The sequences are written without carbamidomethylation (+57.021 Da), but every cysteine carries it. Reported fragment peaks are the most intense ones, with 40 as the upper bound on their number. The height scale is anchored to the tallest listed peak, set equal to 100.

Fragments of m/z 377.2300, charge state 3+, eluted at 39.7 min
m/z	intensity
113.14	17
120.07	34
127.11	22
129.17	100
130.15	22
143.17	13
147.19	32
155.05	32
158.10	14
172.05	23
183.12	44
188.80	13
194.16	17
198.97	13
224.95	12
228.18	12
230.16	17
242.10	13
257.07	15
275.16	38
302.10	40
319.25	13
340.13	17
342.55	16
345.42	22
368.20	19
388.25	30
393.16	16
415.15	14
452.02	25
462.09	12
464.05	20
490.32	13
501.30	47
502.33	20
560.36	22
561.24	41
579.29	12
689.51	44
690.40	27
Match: LNGGVGMLLKK (confident)
Elemental formula: C50H92N14O13S
Monoisotopic mass: 1128.6689 Da
Matched intensity: 40%
Bond coverage: 6 of 10
Neutral mass: 1128.668 Da
Order taken from the database: L1-N2, G3-V5, G6-M7
Labelled peaks: 129.17 y1-H2O+ | 147.19 y1+ | 228.18 b2+ | 257.07 a3+ or y2-H2O+ | 275.16 y2+ | 345.42 y6++ | 388.25 y3+ | 452.02 y9++ | 501.30 y4+ | 502.33 y4+ isotope | 689.51 y6+

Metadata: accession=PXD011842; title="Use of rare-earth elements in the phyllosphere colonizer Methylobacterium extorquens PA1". The sample derives from Methylorubrum extorquens PA1. Digestion enzyme: trypsin. These are HCD spectra acquired on Orbitrap Fusion. Fragment tolerance: 0.5 m/z.